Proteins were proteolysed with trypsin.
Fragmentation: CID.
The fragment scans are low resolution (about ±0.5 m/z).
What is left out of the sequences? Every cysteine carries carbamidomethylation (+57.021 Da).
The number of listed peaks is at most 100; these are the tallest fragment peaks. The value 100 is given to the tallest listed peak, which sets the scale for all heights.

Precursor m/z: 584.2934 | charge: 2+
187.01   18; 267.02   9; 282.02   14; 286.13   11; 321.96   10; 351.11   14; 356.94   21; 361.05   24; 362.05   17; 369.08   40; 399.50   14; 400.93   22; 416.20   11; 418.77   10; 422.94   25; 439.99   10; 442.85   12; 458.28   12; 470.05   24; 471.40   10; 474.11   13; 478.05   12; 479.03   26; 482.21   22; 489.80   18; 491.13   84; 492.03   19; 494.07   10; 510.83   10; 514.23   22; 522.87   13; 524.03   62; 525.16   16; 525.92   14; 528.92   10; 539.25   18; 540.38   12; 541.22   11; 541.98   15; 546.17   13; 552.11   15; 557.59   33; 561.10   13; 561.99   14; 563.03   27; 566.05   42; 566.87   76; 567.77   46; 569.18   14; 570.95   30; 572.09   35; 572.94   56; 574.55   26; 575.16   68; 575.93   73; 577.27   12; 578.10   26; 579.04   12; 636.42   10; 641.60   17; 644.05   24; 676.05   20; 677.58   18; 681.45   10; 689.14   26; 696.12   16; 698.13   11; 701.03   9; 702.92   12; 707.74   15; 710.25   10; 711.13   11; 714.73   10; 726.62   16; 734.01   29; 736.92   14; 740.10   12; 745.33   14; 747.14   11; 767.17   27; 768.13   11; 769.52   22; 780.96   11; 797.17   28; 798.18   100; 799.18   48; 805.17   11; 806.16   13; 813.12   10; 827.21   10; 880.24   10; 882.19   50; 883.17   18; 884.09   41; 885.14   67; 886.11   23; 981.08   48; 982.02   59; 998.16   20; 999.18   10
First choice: SVVDGWTTFR
Match confidence: 99%
Alternatives: none found
Modifications: none
Calculated mass: 1166.5720 Da
Precursor error: +0.2 ppm
Measured neutral mass: 1166.572 Da
Annotated peaks: b(2) 187.01, b(3) 286.13, y(2) 321.96, b(4) 400.93, y(3) 422.94, b(5)-H2O 439.99, y(8)²⁺ 491.13, y(4) 524.03, y(4) isotope 525.16, precursor-H2O²⁺ 575.16, precursor-NH3²⁺ 575.93, b(6) 644.05, y(5) 710.25, y(6) 767.17, y(6) isotope 768.13, y(7) 882.19, y(7) isotope 883.17, y(8) 981.08